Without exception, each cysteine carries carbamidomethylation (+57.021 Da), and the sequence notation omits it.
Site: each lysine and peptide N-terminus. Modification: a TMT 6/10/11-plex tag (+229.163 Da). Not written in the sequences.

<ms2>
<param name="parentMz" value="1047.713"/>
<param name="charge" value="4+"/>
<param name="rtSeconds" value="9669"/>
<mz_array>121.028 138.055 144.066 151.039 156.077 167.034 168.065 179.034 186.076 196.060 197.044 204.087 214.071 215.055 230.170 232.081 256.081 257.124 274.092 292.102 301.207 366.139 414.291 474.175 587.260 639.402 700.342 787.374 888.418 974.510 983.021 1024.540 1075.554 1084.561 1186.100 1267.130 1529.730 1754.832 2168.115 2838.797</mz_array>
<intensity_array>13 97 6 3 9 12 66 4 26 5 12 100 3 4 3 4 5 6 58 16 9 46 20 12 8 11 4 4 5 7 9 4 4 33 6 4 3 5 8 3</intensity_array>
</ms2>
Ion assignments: 204.087 -> ox HexNAc, 138.055 -> ox HexNAc fragment, 168.065 -> ox HexNAc-2H2O, 366.139 -> ox HexHexNAc, 1084.561 -> Y1++, 186.076 -> ox HexNAc-H2O, 414.291 -> b2, 474.175 -> y4, 639.402 -> b4, 156.077 -> y1, 301.207 -> b1, 983.021 -> Y0++, 2168.115 -> Y1, 587.260 -> y5, 144.066 -> ox HexNAc fragment, 1186.100 -> Y2++, 257.124 -> y2, 888.418 -> y8, 1267.130 -> Y3++, 787.374 -> y7, 700.342 -> y6, 230.170 -> whole tag
Sequence: ALPQPQNVTSLLGCTH with an N-glycan of about 2223 Da, composition not settled, probability 90%
Neutral mass: 4186.823 Da

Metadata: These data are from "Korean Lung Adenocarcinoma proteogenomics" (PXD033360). The specimen is from Homo sapiens. Sample details: material: lung tissue; clinical group: never-smoker lung adenocarcinoma without EGFR or ALK alteration; extract: tryptic peptides, high-pH reversed-phase fraction, global proteome; fraction: 12. Protease: trypsin. MS/MS on Q Exactive, fragmentation by HCD.